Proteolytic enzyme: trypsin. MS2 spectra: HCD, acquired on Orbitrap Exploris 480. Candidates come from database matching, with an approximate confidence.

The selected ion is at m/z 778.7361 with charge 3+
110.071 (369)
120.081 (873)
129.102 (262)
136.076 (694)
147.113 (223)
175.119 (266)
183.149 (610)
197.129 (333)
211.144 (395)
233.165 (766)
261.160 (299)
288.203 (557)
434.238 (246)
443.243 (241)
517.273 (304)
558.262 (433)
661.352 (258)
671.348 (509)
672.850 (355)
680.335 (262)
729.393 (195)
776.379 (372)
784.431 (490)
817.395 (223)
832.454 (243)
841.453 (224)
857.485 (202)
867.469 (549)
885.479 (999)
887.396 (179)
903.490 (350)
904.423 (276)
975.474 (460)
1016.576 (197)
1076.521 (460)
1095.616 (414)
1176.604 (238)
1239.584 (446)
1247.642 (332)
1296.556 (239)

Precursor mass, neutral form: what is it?
2333.186 Da, the result of (m/z minus 1.00728) times 3.

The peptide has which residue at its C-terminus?
Lysine (K)

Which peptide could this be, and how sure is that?
1. RASQDLLTPIYTAQDAQDSLK: very high

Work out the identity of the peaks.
{"y1-H2O": 129.102, "imm. Y": 136.076, "y1": 147.113, "internal PI-CO": 183.149, "internal PI": 211.144, "b8-H2O(2+)": 434.238, "b5": 558.262, "y6": 661.352, "b6": 671.348, "y7": 776.379, "b7": 784.431, "a8": 857.485, "b8-H2O": 867.469, "b8": 885.479, "y9": 975.474, "y10": 1076.521, "b10": 1095.616, "y11": 1239.584}

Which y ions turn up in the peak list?
y1, y6, y7, y9, y10 and y11.

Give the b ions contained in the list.
b5, b6, b7, b8 and b10.

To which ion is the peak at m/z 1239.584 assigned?
At m/z 1239.584: y11, corresponding to the last 11 residues (YTAQDAQDSLK), charge 1+.